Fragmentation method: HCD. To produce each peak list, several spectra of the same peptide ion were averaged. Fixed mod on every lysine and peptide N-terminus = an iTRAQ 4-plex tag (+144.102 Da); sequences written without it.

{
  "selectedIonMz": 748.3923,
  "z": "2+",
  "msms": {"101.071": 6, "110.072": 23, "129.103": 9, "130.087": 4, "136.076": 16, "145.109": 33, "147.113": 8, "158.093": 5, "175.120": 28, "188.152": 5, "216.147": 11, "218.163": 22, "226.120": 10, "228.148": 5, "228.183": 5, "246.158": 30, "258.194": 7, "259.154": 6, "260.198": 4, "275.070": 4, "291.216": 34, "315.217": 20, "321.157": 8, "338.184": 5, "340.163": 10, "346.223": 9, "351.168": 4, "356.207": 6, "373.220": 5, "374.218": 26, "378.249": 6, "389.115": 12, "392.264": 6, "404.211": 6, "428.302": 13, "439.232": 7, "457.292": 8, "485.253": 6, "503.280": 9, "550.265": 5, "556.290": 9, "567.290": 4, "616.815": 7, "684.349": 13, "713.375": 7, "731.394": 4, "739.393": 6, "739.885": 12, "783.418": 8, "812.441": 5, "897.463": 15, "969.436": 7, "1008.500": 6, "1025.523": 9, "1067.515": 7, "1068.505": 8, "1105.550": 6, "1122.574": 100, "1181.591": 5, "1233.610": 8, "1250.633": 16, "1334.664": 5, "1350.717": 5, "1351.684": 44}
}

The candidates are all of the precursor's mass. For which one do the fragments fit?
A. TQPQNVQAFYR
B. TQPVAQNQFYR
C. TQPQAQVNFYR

Answer: A
Count of matched b and y ions: 14 for A, 8 for B and 9 for C.

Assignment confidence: high
Fragment assignments:
- 1122.574: y9
- 145.109: tag ion
- 246.158: b1
- 175.120: y1
- 374.218: b2
- 218.163: a1
- 136.076: imm Y
- 1250.633: y10
- 897.463: y7
- 684.349: y5
- 739.885: precursor-17^2
- 340.163: internal-PQN
- 226.120: internal-QP
- 1025.523: y8
- 556.290: y4
- 346.223: a2
- 1233.610: y10-17
- 783.418: y6
- 321.157: y2-17
- 713.375: b5
- 439.232: internal-PQNV
- 356.207: b2-18
- 1105.550: y9-17
- 101.071: imm Q
- 1008.500: y8-17
- 739.393: precursor-18^2
- 485.253: y3
- 812.441: b6
- 338.184: y2
- 158.093: y1-17
- 567.290: internal-PQNVQ